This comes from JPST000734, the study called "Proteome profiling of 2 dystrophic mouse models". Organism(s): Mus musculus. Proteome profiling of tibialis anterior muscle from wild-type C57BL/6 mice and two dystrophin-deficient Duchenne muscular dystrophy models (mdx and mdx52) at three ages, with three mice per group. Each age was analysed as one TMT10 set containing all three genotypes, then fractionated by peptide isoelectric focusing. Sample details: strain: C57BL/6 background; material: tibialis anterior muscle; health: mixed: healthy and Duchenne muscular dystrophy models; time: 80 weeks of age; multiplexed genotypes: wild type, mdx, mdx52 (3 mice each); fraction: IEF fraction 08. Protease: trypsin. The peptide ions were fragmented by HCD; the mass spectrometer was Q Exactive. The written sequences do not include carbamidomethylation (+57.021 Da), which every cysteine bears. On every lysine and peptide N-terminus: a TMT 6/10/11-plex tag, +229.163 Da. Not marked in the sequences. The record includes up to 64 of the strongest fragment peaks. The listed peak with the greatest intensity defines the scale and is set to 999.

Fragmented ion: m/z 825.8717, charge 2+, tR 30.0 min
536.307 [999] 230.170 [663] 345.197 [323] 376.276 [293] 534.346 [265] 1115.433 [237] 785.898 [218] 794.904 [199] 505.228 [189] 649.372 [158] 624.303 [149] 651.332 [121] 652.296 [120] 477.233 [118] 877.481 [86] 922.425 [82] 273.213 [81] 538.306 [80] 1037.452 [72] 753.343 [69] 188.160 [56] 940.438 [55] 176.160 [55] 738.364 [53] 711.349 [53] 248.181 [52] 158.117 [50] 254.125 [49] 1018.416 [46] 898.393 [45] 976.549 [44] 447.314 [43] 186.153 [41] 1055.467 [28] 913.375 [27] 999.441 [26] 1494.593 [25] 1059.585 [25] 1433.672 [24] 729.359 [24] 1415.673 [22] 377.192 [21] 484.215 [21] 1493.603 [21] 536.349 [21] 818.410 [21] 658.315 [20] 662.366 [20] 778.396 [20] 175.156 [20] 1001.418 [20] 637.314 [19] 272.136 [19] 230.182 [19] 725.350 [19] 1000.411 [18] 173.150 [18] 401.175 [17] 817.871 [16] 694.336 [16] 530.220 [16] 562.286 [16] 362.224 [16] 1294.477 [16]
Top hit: DCFTCSN[+0.9840]CK - 99%
Modifications: deamidation on N7
Formula: C61[13C]8H109N15[15N]2O23S3
Error: +2.1 ppm
Matched intensity: 60%
Taxon: Mus musculus
Neutral mass: 1649.729 Da
Order taken from the database: none
Annotated peaks:
ion	m/z
whole tag	230.170
b(1)	345.197
y(1)	376.276
a(2)	477.233
b(2)	505.228
y(2)	536.307
a(3)	624.303
y(3)	651.332
b(3)	652.296
a(4)	725.350
y(4)	738.364
b(4)	753.343
y(5)	898.393
b(5)	913.375
y(6)	999.441
b(6)	1000.411
b(6) iso1	1001.418
b(7)	1115.433